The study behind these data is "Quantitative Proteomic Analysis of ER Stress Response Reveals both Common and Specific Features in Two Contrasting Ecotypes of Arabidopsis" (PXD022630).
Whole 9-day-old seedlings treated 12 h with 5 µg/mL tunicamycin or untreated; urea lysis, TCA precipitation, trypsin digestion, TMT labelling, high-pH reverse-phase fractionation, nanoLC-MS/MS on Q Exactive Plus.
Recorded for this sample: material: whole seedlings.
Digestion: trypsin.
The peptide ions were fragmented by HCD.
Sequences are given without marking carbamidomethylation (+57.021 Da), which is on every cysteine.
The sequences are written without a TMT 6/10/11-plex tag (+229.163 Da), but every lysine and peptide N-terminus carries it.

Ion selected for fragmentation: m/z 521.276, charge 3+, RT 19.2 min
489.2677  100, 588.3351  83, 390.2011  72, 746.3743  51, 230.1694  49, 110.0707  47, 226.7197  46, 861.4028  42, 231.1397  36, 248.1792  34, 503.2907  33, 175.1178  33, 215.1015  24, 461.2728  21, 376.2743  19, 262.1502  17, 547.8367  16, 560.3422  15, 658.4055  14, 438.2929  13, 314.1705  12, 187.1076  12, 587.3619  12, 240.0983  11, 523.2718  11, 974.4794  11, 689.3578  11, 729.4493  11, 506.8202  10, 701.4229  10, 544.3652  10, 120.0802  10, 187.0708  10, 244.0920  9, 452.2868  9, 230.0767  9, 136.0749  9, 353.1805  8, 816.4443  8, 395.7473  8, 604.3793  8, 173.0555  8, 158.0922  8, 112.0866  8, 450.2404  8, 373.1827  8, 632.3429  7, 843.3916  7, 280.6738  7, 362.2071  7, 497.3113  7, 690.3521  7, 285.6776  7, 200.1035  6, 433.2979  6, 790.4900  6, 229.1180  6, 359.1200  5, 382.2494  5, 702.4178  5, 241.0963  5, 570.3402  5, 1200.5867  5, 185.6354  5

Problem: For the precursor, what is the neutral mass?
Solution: It comes to 1560.806 Da, via (m/z − 1.00728) × 3.

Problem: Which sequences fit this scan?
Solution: CVVIDGGELQSR, confident

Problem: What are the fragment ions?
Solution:
| m/z | ion |
|---|---|
| 175.1178 | y1 |
| 262.1502 | y2 |
| 503.2907 | y4 |
| 632.3429 | y5 |
| 689.3578 | y6 |
| 746.3743 | y7 |
| 861.4028 | y8 |
| 974.4794 | y9 |
| 390.2011 | b1 |
| 489.2677 | b2 |
| 588.3351 | b3 |
| 701.4229 | b4 |
| 816.4443 | b5 |
| 158.0922 | y1-NH3 |
| 373.1827 | y3-NH3 |
| 843.3916 | y8-H2O |
| 362.2071 | a1 |
| 461.2728 | a2 |
| 560.3422 | a3 |
| 173.0555 | internal DG |
| 187.0708 | internal GE |
| 229.1180 | internal ID |
| 230.0767 | internal DGG |
| 244.0920 | internal GGE |
| 359.1200 | internal DGGE |
| 112.0866 | Imm-R-NH3 |
| 230.1694 | tag ion |
| 690.3521 | y6 iso1 |
| 702.4178 | b4 iso1 |

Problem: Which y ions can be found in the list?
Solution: y1, y2, y4, y5, y6, y7, y8 and y9.